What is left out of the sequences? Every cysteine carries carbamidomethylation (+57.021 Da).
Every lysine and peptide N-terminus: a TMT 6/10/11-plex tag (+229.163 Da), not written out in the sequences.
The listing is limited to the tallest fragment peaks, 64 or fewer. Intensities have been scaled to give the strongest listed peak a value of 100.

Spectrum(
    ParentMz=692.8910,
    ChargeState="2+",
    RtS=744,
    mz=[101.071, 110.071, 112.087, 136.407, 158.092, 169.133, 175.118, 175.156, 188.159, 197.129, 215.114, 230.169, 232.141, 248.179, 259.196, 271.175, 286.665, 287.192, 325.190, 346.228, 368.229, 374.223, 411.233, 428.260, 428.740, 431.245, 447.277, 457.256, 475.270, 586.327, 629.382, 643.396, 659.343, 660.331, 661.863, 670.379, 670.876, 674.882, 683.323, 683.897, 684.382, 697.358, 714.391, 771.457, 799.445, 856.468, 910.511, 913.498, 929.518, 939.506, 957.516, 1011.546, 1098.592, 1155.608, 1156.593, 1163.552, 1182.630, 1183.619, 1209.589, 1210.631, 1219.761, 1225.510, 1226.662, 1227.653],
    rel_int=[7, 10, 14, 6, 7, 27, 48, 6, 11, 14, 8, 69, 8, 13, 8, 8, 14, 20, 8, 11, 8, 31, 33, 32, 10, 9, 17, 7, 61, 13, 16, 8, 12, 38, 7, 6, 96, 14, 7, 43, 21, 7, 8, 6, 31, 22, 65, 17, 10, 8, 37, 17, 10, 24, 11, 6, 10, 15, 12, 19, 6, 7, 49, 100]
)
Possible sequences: {"GSTPVQGTPVGR": 0.99}
Modifications: only the fixed ones; Molecular formula: C56[13C]4H102N17[15N]O19; Theoretical neutral mass: 1383.7673 Da; Matched intensity: 52%; Bonds covered: 9 of 11; Source protein: Structure-specific endonuclease subunit SLX4 (SLX4, A0A8V0YNU3); Species: Gallus gallus; Neutral mass: 1383.767 Da; Stretches of unproven order: P4-V5, P9-V10
Annotated peaks: [(175.118, "y1 +R"), (232.141, "y2 +G"), (428.260, "y4 +PV"), (586.327, "y6 +GT"), (714.391, "y7 +Q"), (910.511, "y9 +PV"), (1011.546, "y10 +T"), (1098.592, "y11 +S"), (287.192, "b1 +G"), (374.223, "b2 +S"), (475.270, "b3 +T"), (799.445, "b6 +PVQ"), (856.468, "b7 +G"), (957.516, "b8 +T"), (158.092, "y1-NH3"), (215.114, "y2-NH3"), (411.233, "y4-NH3"), (697.358, "y7-NH3"), (457.256, "b3-H2O"), (939.506, "b8-H2O"), (259.196, "a1"), (346.228, "a2"), (447.277, "a3"), (771.457, "a6"), (929.518, "a8"), (684.382, "precursor-NH3^2"), (169.133, "internal-PV-CO"), (197.129, "internal-PV"), (101.071, "Q immonium"), (112.087, "R-NH3 immonium"), (230.169, "tag ion")]

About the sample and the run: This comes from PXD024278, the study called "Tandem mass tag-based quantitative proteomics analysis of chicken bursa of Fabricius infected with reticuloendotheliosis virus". The sample comes from Gallus gallus. Conditions of this sample: strain: specific-pathogen-free chicken; material: bursa of Fabricius; fraction: 8. Enzyme: trypsin. MS instrument: Q Exactive Plus | fragmentation: HCD.